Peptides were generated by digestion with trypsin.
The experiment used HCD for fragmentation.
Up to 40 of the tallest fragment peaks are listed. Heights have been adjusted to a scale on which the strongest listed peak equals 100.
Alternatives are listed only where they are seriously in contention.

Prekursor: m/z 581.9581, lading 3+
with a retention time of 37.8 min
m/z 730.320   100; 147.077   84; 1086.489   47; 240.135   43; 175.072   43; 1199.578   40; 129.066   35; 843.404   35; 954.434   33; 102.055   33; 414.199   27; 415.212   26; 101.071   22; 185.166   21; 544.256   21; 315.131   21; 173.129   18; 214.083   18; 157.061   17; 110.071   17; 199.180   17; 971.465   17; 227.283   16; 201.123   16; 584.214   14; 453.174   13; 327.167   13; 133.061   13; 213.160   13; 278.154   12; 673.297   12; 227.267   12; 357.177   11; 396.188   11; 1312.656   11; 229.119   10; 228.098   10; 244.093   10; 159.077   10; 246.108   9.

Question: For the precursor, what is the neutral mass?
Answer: M = (m/z − 1.00728) × 3 = 1742.852 Da.

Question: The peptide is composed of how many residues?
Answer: Residues: 16.

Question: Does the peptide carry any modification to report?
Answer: No, nothing to report.

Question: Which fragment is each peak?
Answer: immonium Q (101.07), immonium E (102.06), immonium H (110.07), a2 (147.08), b2-H2O (157.06), GT internal (159.08), TV-CO internal (173.13), b2 (175.07), VI-CO internal (185.17), TV internal (201.12), VI internal (213.16), b3-H2O (214.08), SGT-H2O internal (228.10), LD internal (229.12), DQ internal (244.09), SGT internal (246.11), y2 (278.15), b4-H2O (315.13), LDQ internal (357.18), b5-H2O (414.20), y3 (415.21), GEEH internal (453.17), y4 (544.26), y5 (673.30), y6 (730.32), y7 (843.40), y8-NH3 (954.43), y8 (971.47), y9 (1086.49), y10 (1199.58), y11 (1312.66)

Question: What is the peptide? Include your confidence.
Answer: SSGTVILDQLGEEHMK
Probability correct: 99%